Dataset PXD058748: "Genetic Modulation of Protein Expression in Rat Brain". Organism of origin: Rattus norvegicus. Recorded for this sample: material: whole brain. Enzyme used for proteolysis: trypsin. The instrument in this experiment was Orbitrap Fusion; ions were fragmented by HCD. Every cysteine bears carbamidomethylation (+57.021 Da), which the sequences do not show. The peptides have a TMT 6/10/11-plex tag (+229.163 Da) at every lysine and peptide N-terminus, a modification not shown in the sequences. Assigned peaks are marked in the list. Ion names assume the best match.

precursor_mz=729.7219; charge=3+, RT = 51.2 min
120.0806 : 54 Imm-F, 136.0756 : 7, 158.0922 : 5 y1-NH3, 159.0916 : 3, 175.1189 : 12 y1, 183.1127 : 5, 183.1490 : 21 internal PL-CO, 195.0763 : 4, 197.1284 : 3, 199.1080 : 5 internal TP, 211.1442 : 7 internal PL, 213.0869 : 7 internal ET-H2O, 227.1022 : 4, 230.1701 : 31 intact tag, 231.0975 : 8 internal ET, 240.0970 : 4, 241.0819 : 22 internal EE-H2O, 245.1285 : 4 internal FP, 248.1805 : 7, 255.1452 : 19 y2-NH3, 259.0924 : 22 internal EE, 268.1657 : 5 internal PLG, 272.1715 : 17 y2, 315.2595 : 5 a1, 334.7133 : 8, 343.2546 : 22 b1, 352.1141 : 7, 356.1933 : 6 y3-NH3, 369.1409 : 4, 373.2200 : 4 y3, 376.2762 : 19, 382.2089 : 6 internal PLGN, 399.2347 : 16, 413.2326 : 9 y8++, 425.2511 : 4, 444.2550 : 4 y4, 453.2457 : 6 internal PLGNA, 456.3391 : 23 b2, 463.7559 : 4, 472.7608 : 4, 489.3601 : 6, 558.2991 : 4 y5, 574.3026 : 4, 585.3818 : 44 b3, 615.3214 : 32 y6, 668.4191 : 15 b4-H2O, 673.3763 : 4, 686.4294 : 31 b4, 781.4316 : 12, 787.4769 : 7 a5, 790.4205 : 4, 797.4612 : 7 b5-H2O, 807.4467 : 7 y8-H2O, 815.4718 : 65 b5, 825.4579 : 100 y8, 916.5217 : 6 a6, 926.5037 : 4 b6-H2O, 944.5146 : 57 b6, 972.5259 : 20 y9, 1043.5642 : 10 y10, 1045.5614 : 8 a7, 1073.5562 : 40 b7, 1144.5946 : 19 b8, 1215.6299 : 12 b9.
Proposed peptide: LLETEEEAAFPLGNATPR
Confidence in the match: very high, 99%
Precursor error: +0.8 ppm
Backbone bonds with an ion: 16 of 17
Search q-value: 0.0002
Neutral mass: 2186.144 Da
Stretches of unproven order: P11-L12